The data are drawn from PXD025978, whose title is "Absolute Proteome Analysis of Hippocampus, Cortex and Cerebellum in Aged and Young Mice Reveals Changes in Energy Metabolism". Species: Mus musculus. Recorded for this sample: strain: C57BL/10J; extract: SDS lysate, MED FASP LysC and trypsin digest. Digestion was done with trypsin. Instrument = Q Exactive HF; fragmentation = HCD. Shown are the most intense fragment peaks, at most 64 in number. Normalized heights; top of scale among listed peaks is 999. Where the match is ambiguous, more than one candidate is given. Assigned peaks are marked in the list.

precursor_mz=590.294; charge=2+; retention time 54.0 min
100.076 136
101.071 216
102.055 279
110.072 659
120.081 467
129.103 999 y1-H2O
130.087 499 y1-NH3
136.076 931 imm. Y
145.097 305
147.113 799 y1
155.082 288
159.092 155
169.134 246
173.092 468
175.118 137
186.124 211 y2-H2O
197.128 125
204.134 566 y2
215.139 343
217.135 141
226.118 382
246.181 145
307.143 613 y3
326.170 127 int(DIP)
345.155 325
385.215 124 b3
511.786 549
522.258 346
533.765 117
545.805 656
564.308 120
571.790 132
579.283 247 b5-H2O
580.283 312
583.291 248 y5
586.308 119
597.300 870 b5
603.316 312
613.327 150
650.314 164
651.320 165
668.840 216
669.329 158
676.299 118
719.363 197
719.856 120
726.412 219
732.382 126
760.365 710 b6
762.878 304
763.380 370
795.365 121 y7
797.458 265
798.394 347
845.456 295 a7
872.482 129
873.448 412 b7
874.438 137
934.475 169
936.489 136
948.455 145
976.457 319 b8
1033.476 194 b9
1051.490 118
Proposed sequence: RDIPDYLCGK
Chance of being right: 99%
Modified residues: none | Molecular formula: C51H82N14O16S | Calculated monoisotopic mass: 1178.5754 Da | Bond coverage: 6 of 9 | Source protein: E3 ubiquitin-protein ligase CHIP (Stub1, Q9WUD1) | Position in protein: 226-235 | Species: Mus musculus | Stretches of unproven order: R1-I3, P4-D5